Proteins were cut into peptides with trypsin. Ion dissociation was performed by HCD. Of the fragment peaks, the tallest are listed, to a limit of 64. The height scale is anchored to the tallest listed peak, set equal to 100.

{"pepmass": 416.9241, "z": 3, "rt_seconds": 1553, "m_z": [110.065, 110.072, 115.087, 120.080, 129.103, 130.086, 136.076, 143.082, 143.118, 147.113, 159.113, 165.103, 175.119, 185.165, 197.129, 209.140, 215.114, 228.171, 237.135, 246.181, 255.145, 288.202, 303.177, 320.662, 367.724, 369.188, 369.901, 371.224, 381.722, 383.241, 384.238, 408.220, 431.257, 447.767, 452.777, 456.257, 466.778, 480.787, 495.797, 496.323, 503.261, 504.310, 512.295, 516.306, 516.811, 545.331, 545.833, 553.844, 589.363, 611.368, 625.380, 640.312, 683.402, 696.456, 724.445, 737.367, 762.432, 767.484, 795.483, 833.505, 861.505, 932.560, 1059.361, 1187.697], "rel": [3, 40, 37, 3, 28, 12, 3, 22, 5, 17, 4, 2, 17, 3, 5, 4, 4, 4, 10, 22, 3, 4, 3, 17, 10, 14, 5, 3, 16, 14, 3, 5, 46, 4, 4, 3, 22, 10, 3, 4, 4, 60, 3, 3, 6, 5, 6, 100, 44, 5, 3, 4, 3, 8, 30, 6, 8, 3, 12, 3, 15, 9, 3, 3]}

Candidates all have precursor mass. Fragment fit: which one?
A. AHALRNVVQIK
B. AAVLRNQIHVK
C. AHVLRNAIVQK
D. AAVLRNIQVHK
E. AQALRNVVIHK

B

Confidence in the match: 99%
Interpreted peaks:
  110.072 H immonium
  115.087 a2
  129.103 y1-H2O
  130.086 y1-NH3
  143.082 b2
  147.113 y1
  209.140 internal HV-CO
  228.171 y2-H2O
  237.135 internal HV
  246.181 y2
  383.241 y3
  384.238 internal LRN
  447.767 y7 2+
  495.797 y8-NH3 2+
  496.323 y4
  504.310 y8 2+
  512.295 internal LRNQ
  545.331 y9-NH3 2+
  545.833 y9-NH3 2+ isotope
  553.844 y9 2+
  589.363 y10 2+
  625.380 b6